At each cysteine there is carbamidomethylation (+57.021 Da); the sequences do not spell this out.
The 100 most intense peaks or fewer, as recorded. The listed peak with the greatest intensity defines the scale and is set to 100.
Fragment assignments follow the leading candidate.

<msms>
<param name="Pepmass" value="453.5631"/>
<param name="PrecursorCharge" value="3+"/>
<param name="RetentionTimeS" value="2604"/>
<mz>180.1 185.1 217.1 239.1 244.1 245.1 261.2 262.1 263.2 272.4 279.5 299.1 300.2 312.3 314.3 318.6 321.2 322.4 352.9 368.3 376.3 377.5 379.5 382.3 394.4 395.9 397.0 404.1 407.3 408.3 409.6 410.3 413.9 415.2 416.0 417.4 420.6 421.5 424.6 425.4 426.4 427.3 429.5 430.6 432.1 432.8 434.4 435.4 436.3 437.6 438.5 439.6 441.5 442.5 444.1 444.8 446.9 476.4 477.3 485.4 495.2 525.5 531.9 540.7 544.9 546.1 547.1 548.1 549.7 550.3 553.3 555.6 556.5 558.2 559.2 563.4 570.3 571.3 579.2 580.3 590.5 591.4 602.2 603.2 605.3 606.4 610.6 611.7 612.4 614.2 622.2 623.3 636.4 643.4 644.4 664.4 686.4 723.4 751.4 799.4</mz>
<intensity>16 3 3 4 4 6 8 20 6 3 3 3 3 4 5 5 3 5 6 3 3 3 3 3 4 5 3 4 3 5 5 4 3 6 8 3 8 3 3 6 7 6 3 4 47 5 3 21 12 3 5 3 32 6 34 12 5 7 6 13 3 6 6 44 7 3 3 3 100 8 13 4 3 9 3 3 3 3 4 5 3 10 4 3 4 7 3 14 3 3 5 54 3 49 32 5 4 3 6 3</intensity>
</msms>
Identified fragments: 185.1 = y_1 +R[+10.0083], 321.2 = y_2 +K[+8.0142], 420.6 = y_7 2+, 485.4 = y_8 2+ +E, 549.7 = y_9 2+ +E, 623.3 = y_10 2+ +M[+15.9949], 416.0 = y_10 3+, 261.2 = b_2 +LM[+15.9949], 441.5 = b_7 2+
First choice: LM[+15.9949]EESFEGVK[+8.0142]R[+10.0083]
Reliability: 99%
Other contenders: none
PTMs: oxidation on M2, a heavy SILAC label on K10 and a heavy SILAC label on R11
Elemental formula: C45[13C]12H93N9[15N]6O20S
Monoisotopic mass: 1357.6667 Da
Precursor error: +0.6 ppm
Intensity explained: 26%
Backbone bonds with an ion: 7 of 10
Protein match: Type II NADH:quinone oxidoreductase (SAV0941, Q99VE0)
Organism: Staphylococcus aureus
Residues the ladder does not order: S5-E7, G8-V9

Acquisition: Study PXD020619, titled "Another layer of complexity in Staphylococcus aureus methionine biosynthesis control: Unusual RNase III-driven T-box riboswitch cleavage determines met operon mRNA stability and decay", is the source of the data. The sample was taken from Staphylococcus aureus subsp. aureus str. Newman. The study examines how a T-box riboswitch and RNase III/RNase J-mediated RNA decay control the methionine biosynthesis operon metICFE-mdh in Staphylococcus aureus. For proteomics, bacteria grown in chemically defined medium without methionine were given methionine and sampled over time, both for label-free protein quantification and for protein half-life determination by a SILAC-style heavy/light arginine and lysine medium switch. The sample was digested using trypsin. Fragmentation type: CID. Expect fragment mass errors of up to 0.5 m/z.